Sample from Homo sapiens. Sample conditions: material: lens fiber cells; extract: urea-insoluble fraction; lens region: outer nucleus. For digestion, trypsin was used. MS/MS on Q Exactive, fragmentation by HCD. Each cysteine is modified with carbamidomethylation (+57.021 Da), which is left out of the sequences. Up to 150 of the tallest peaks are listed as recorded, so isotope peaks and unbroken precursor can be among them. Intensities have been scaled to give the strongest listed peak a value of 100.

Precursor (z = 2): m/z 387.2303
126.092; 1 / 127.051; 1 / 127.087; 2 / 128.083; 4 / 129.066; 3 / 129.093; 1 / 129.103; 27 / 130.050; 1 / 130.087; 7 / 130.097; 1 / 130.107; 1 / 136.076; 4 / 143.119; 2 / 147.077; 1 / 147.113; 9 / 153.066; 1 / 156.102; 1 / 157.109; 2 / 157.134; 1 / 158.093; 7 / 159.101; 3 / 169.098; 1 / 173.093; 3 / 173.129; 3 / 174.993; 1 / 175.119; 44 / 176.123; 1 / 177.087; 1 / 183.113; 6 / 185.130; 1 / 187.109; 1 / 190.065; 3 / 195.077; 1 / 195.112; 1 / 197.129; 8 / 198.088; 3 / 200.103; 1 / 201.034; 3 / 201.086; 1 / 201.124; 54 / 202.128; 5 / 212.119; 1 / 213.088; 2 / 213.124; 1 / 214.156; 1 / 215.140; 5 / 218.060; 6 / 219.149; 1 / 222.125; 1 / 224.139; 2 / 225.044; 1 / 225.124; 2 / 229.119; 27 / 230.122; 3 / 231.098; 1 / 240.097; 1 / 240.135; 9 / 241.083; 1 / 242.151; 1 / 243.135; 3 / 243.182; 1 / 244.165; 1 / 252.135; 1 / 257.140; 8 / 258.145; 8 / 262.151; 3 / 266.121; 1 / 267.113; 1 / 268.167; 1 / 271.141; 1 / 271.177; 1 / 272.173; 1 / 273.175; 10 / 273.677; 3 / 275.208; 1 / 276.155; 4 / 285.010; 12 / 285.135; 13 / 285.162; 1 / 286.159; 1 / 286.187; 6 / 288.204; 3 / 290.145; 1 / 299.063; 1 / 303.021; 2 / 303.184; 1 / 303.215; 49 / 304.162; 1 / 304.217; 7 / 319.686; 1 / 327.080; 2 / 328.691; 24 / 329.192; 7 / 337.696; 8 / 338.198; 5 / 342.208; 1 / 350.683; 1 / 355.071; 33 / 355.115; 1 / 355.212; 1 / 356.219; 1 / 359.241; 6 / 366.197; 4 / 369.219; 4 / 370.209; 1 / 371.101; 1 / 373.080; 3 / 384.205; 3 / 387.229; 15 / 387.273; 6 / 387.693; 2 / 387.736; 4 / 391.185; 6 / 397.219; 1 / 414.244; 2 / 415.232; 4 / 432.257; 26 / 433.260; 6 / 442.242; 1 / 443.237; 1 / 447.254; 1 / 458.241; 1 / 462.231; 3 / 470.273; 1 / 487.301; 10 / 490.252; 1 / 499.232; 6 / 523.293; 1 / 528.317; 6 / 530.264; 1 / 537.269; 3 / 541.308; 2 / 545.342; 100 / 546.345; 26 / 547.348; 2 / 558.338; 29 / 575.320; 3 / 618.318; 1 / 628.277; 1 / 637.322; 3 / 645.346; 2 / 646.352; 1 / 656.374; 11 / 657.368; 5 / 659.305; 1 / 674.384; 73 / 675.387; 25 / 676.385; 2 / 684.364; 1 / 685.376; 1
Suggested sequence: EVVSALR
Assignment confidence: outside chance
Lower-ranked matches: VEIGSRL, outside chance
Peak labels (first sequence): 157.109 -> y1-H2O; 158.093 -> y1-NH3; 175.119 -> y1; 176.123 -> y1 13C; 201.124 -> a2; 202.128 -> a2 13C; 229.119 -> b2; 230.122 -> b2 13C; 240.135 -> internal VSA-H2O; 258.145 -> internal VSA; 271.177 -> y2-NH3; 273.175 -> y5++; 273.677 -> y5++ 13C; 288.204 -> y2; 359.241 -> y3; 387.229 -> precursor++; 528.317 -> y5-NH3; 545.342 -> y5; 546.345 -> y5 13C; 547.348 -> y5 13C2